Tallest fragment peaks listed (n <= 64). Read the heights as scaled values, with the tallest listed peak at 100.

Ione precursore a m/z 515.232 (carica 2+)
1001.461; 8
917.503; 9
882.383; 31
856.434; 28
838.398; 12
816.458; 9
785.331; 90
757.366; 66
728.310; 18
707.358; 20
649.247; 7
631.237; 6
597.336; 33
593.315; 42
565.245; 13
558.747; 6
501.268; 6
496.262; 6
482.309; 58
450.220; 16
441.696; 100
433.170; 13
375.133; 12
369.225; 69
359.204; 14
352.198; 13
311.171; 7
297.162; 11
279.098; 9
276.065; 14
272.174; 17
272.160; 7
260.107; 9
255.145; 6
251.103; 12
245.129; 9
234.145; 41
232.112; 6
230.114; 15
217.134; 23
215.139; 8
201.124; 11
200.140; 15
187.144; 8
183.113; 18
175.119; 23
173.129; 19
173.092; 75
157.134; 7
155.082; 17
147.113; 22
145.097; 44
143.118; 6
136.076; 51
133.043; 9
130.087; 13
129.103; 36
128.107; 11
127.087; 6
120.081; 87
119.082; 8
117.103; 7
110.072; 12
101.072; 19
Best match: FPGYDSESK
Posterior probability: 99%
PTMs: none
Elemental formula: C46H64N10O17
Explained intensity: 40%
Bond coverage: 7 of 8
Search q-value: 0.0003
Peak assignments:
- 441.696: y8++
- 785.331: y7
- 120.081: F immonium
- 136.076: Y immonium
- 234.145: y2
- 129.103: y1-H2O
- 882.383: y8
- 217.134: a2
- 147.113: y1
- 728.310: y6
- 450.220: y4
- 565.245: y5
- 433.170: internal PGYD
- 130.087: y1-NH3
- 245.129: b2
- 649.247: internal PGYDSE
Likely also present: TAVC[+57.0215]DIPPR/2 at m/z 514.76, with b2 173.092, y1 175.119, b3 272.160, y2 272.174, y3 369.225, y4 482.309, y5 597.336, y6 757.366, y7 856.434

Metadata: Origin (species): Actinia fragacea. Experimental condition: extract: SDT buffer protein extract, trypsin digest. For digestion, trypsin was used. Instrument: Q Exactive HF, HCD.